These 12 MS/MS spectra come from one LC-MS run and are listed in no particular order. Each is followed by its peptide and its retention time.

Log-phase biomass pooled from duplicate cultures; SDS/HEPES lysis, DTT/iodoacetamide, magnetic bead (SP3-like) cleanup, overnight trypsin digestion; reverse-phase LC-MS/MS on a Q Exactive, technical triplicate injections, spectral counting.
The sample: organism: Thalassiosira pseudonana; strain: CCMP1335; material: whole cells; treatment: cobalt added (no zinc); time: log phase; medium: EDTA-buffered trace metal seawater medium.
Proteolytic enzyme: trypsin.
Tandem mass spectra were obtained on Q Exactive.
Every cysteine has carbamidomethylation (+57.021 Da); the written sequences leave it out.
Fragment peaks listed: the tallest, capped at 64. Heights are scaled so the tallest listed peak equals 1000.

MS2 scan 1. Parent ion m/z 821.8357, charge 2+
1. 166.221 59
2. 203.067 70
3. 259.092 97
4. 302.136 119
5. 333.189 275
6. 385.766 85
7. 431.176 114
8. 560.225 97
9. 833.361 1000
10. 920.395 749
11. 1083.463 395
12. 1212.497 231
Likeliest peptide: SDVEEYSPGACDTGR
Confidence: almost certain
Runners-up: none
Peak labels: b_2 (203.067) | internal EE (259.092) | b_3 (302.136) | y_3 (333.189) | b_4 (431.176) | b_5 (560.225) | y_8 (833.361) | y_9 (920.395) | y_10 (1083.463) | y_11 (1212.497)
Elution time: 41.3 minutes

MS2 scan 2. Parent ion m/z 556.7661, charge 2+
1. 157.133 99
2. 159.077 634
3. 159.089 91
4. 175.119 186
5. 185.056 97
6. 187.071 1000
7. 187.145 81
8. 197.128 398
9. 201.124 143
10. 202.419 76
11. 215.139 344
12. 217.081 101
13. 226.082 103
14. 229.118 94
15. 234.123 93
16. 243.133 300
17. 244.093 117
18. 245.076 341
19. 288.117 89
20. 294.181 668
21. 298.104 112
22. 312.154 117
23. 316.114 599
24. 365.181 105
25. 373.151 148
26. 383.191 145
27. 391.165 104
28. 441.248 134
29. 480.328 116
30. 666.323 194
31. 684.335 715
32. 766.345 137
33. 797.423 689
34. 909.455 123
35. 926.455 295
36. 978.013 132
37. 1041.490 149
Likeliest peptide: ADEIENFFK
Confidence: almost certain
Runners-up: none
Peak labels: a_2 (159.077) | b_2 (187.071) | internal EI-CO (215.139) | internal DE-CO (217.081) | internal EN-H2O (226.082) | internal EI (243.133) | internal EN (244.093) | internal DE (245.076) | a_3 (288.117) | y_2 (294.181) | b_3-H2O (298.104) | b_3 (316.114) | y_3 (441.248) | y_5-H2O (666.323) | y_5 (684.335) | y_6 (797.423) | y_7 (926.455) | y_8 (1041.490)
Elution time: 91.2 minutes

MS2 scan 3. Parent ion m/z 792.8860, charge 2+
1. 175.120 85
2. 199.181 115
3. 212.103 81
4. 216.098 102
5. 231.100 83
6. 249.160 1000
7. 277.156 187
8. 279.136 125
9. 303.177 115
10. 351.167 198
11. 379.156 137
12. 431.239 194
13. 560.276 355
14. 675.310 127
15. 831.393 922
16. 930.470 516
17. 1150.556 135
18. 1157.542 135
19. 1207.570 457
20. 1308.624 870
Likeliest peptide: YITGGYVGVDEAGQR
Confidence: almost certain
Runners-up: none
Peak labels: y_1 (175.120) | internal TGG (216.098) | a_2 (249.160) | b_2 (277.156) | y_2 (303.177) | y_4 (431.239) | y_5 (560.276) | y_6 (675.310) | y_8 (831.393) | y_9 (930.470) | y_11 (1150.556) | y_12 (1207.570) | y_13 (1308.624)
Elution time: 58.9 minutes

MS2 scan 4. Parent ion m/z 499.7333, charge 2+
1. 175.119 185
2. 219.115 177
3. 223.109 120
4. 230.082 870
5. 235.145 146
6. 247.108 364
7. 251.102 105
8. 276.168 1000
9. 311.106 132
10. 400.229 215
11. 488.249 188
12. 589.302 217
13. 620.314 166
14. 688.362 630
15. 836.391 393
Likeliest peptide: YM[+15.9949]VTPDTR
Confidence: almost certain
Runners-up: none
Peak labels: y_1 (175.119) | b_2-CH4SO (247.108) | y_2 (276.168) | b_2 (311.106) | y_4 (488.249) | y_5 (589.302) | y_6 (688.362)
Elution time: 30.5 minutes

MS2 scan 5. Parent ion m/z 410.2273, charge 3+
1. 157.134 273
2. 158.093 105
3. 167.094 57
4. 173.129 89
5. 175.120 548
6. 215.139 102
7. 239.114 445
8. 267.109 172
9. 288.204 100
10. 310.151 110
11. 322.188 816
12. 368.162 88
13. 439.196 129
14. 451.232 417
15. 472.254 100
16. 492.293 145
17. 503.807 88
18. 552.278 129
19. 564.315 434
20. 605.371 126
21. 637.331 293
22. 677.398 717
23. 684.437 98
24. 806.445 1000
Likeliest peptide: LATHELLEFR
Confidence: almost certain
Runners-up: none
Peak labels: a_2 (157.134) | y_1-NH3 (158.093) | y_1 (175.120) | internal TH (239.114) | internal HE (267.109) | internal ATH (310.151) | y_2 (322.188) | internal ATHE (439.196) | y_3 (451.232) | y_7++ (472.254) | b_5 (552.278) | y_4 (564.315) | y_5 (677.398) | y_6 (806.445)
Elution time: 74.7 minutes

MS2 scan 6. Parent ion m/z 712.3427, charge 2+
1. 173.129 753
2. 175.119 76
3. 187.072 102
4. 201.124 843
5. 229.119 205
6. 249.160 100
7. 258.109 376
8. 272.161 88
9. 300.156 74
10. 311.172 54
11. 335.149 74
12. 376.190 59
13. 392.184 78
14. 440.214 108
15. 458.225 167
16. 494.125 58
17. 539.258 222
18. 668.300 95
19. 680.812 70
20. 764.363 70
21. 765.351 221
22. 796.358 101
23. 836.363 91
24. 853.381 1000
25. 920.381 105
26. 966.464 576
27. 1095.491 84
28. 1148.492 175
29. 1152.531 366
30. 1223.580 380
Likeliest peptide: SLAGEIGQEYNSR
Confidence: almost certain
Runners-up: none
Peak labels: a_2 (173.129) | y_1 (175.119) | internal GE (187.072) | b_2 (201.124) | internal QE (258.109) | b_3 (272.161) | internal GEI (300.156) | b_4-H2O (311.172) | b_5-H2O (440.214) | b_5 (458.225) | y_4 (539.258) | y_5 (668.300) | y_6 (796.358) | y_7 (853.381) | y_8 (966.464) | y_10 (1152.531)
Elution time: 66.3 minutes

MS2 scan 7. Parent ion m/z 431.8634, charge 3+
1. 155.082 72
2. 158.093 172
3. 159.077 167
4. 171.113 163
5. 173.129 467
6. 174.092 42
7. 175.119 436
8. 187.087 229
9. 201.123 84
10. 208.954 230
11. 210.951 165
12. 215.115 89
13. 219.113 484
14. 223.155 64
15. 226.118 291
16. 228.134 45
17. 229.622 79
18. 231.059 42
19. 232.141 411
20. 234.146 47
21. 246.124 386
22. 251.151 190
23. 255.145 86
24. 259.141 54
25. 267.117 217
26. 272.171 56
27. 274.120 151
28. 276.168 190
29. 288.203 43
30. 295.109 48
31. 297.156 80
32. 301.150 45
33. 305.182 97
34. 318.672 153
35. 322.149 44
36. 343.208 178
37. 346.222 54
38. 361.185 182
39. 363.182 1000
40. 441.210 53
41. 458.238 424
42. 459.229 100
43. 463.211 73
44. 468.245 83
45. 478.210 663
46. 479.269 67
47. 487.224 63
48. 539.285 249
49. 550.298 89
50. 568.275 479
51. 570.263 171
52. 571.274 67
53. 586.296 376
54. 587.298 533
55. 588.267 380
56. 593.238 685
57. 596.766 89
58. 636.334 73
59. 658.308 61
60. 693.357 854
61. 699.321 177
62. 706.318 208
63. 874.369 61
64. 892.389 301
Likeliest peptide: TGDKGELDDMGR
Confidence: almost certain
Runners-up: none
Peak labels: y_1-NH3 (158.093) | b_2 (159.077) | y_1 (175.119) | y_2-NH3 (215.115) | y_2 (232.141) | internal GDK (301.150) | y_3 (363.182) | b_5-H2O (441.210) | b_5 (459.229) | y_4 (478.210) | b_6 (588.267) | y_5 (593.238) | y_11++ (596.766) | y_6 (706.318) | y_8-H2O (874.369) | y_8 (892.389)
Elution time: 32.6 minutes

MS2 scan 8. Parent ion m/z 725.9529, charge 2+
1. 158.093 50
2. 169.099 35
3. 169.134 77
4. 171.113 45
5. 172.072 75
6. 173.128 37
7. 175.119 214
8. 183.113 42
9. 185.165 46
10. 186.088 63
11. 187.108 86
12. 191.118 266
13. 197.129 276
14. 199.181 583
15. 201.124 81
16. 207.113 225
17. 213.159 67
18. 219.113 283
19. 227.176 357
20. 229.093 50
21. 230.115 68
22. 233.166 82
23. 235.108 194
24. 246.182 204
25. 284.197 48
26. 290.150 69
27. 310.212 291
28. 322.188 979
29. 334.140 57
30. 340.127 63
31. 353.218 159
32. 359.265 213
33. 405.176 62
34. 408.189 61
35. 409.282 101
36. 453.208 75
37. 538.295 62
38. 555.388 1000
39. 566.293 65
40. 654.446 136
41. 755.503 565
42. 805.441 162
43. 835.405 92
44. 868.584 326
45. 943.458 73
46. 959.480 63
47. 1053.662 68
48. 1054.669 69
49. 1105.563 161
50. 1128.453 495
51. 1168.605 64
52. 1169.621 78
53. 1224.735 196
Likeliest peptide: LLGNGQITVPVIVK
Confidence: almost certain
Runners-up: none
Peak labels: internal GQ-CO (158.093) | internal VP-CO (169.134) | internal LG (171.113) | internal GN (172.072) | internal TV-CO (173.128) | internal TV-H2O (183.113) | internal VI-CO (185.165) | internal GQ (186.088) | internal VP (197.129) | a_2 (199.181) | internal TV (201.124) | internal VI (213.159) | b_2 (227.176) | internal GNG (229.093) | y_2 (246.182) | b_3 (284.197) | internal PVI (310.212) | y_3 (359.265) | internal VPVI (409.282) | y_5 (555.388) | b_6-NH3 (566.293) | y_6 (654.446) | y_7 (755.503) | y_8 (868.584) | y_10 (1053.662) | y_10 iso1 (1054.669) | y_12 (1224.735)
Elution time: 93.1 minutes

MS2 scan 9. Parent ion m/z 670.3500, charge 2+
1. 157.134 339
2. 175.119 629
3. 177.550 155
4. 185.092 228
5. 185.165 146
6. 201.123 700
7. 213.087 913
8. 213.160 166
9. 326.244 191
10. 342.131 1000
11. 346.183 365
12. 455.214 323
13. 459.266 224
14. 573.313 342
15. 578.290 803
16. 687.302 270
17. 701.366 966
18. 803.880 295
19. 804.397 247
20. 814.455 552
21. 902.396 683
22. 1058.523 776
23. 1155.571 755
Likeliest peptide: IAPDEIQNLGGGR
Confidence: almost certain
Runners-up: none
Peak labels: a_2 (157.134) | y_1 (175.119) | internal PD-CO (185.092) | internal PD (213.087) | internal PDE (342.131) | y_4 (346.183) | internal PDEI (455.214) | y_5 (459.266) | y_6 (573.313) | y_11++ (578.290) | y_7 (701.366) | y_8 (814.455) | y_10 (1058.523) | y_11 (1155.571)
Elution time: 60.6 minutes

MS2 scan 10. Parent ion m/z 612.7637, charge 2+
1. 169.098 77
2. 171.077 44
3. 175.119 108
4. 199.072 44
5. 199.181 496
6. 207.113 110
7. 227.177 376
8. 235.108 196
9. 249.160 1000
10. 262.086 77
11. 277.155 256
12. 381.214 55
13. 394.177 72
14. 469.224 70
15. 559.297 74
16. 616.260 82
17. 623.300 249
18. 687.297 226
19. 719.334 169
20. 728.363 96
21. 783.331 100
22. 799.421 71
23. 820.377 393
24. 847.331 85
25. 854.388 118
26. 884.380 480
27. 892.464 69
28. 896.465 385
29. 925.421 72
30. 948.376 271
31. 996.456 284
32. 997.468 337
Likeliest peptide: YLTCAM[+15.9949]M[+15.9949]FR
Confidence: almost certain
Runners-up: none
Peak labels: y_1 (175.119) | a_2 (249.160) | b_2 (277.155) | y_3 (469.224) | y_4 (616.260) | y_5-CH4SO (623.300) | y_5 (687.297) | y_6-CH4SO (783.331) | y_6 (847.331) | y_7-CH4SO (884.380) | y_7 (948.376) | y_8-CH4SO (997.468)
Elution time: 52.6 minutes

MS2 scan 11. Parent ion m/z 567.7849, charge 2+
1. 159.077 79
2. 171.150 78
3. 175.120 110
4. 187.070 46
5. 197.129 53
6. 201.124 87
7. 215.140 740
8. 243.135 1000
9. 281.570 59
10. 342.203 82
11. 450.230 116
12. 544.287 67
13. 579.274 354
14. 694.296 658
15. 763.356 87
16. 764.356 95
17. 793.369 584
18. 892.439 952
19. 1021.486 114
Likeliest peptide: IEVVDESTSR
Confidence: almost certain
Runners-up: none
Peak labels: y_1 (175.120) | a_2 (215.140) | b_2 (243.135) | b_3 (342.203) | y_4 (450.230) | y_5 (579.274) | y_6 (694.296) | y_7 (793.369) | y_8 (892.439) | y_9 (1021.486)
Elution time: 37.8 minutes

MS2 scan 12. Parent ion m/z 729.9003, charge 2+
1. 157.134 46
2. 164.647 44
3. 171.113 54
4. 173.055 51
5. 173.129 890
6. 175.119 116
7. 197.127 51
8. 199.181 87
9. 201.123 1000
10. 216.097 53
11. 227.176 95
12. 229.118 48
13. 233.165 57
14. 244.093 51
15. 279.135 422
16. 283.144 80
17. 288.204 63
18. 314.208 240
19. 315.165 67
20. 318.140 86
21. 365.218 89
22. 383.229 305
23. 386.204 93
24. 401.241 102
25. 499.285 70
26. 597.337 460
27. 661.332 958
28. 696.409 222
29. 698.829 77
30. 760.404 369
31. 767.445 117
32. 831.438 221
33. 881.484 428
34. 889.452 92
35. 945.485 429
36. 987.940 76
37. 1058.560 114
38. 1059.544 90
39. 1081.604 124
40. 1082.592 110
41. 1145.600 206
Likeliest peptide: TVLSLNAVPEM[+15.9949]IR
Confidence: almost certain
Runners-up: none
Peak labels: internal AV (171.113) | a_2 (173.129) | y_1 (175.119) | internal VP (197.127) | b_2 (201.123) | y_2 (288.204) | b_3 (314.208) | internal SLN (315.165) | b_4-H2O (383.229) | internal SLNA (386.204) | b_4 (401.241) | y_5-CH4SO (597.337) | y_5 (661.332) | y_6-CH4SO (696.409) | y_6 (760.404) | y_7-CH4SO (767.445) | y_7 (831.438) | y_8-CH4SO (881.484) | y_8 (945.485) | y_9 (1058.560) | y_10-CH4SO (1081.604) | y_10 (1145.600)
Elution time: 83.2 minutes